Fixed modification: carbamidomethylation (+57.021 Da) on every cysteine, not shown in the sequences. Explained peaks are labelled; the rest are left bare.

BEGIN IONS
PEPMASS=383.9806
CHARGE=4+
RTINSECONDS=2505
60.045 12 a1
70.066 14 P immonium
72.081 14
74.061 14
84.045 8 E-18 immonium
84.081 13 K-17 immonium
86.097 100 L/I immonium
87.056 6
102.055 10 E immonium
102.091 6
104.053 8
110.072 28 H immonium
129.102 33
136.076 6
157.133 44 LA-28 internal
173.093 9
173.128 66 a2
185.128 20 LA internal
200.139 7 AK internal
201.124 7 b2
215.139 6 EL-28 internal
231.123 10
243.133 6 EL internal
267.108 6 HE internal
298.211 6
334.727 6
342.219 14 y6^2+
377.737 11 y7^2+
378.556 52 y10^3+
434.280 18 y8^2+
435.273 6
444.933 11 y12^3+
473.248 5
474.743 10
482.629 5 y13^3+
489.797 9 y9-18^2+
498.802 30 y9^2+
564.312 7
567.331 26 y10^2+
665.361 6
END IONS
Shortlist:
1. SLAKHELAPALRAR, 99%
Modifications: none | Formula: C67H117N23O18 | Calculated monoisotopic mass: 1531.8947 Da | Precursor mass error: -0.9 ppm | Backbone bonds with an ion: 7 of 13 | Protein match: FH1/FH2 domain-containing protein 1 (FHOD1, Q9Y613) | Location: 915-928 | Order not shown by the fragments: A3-K4, P9-R14

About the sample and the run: Organism: Homo sapiens. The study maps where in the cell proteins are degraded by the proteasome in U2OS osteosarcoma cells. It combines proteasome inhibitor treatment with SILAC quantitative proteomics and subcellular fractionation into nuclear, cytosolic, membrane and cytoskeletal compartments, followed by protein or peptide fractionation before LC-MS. Recorded for this sample: strain: U2OS; material: cells; method: SILAC labelling, Q Exactive. For digestion, trypsin was used. Dissociation method: HCD.